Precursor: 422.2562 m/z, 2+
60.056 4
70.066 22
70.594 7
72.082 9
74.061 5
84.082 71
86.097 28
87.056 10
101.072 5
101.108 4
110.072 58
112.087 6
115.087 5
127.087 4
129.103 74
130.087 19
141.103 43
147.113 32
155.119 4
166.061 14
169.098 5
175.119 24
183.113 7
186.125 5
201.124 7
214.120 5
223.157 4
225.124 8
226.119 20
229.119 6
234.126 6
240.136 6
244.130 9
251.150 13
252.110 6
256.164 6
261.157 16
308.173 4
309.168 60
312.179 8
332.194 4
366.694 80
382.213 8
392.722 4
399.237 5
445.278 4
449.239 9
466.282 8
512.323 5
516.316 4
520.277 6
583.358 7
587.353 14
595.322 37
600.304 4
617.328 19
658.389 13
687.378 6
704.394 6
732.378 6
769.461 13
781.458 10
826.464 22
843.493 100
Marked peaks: 84.082 imm. K-17 | 86.097 imm. L/I | 87.056 imm. N | 101.108 imm. K | 129.103 y1-18 | 130.087 y1-17 | 147.113 y1 | 240.136 b2-17 | 244.130 y2-17 | 261.157 y2 | 332.194 y3 | 382.213 b4-17 | 399.237 b4 | 445.278 y4 | 512.323 b5 | 516.316 y5 | 583.358 b6 | 587.353 y6 | 658.389 y7
Possible identities:
* K(+57.02)AAALANK, 45%
* (+57.02)-KAAALANK, 45%
These differ only in where the modification sits.
Measured neutral mass: 842.498 Da

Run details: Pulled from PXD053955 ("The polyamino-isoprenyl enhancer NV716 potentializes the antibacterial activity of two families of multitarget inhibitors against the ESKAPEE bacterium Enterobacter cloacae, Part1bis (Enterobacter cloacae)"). Sample source (organism): Enterobacter cloacae. Conditions of this sample: strain: ATCC 23355; material: cell lysate; extract: streptavidin enrichment of click-labelled proteins. The proteins were cleaved with trypsin. Analysis was carried out on Q Exactive Plus. Charge deconvolution was applied to those fragments whose charge was readable.